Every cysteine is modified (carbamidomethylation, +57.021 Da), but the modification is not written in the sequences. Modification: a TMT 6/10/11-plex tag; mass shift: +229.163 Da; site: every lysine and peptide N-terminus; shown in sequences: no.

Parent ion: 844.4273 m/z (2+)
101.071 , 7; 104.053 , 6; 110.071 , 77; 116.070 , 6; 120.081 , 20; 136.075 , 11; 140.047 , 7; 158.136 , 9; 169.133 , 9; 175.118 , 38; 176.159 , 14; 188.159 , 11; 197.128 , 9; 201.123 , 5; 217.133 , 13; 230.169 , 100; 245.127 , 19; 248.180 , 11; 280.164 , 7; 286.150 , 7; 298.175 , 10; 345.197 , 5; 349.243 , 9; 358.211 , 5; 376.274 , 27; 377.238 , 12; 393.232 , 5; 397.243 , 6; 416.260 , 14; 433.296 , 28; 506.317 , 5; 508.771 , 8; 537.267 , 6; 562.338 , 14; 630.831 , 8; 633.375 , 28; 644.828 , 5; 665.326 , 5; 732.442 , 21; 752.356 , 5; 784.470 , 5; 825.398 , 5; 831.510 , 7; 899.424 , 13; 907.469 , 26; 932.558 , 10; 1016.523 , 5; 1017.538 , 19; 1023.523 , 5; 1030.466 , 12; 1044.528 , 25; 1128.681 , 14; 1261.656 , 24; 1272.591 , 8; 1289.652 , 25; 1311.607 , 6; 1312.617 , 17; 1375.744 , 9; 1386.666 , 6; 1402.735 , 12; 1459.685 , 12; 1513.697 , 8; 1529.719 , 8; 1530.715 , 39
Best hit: FCQSFMLELQR
Conf.: 99%
Modifications: only the fixed ones; Molecular formula: C72[13C]4H119N18[15N]O20S2; Calculated mass: 1686.8425 Da; Error: -1.4 ppm; Matched intensity: 29%; Cleavages seen: 8 of 10; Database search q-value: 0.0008; Order taken from the database: L7-E8, L9-Q10
Fragment ions: immonium Q 101.071 | immonium M 104.053 | immonium F 120.081 | y1 175.118 | whole tag 230.169 | y2-NH3 286.150 | a1 349.243 | b1 377.238 | y3 416.260 | b2 537.267 | b3 665.326 | b4 752.356 | b5 899.424 | y8 1023.523 | b6 1030.466 | b8 1272.591 | y10 1311.607

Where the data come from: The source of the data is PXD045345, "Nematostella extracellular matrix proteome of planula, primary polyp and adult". The sample under study is from Nematostella vectensis. Conditions of this sample: material: decellularized mesoglea (extracellular matrix). Proteins were digested with trypsin. Mass spectrometer used: Q Exactive.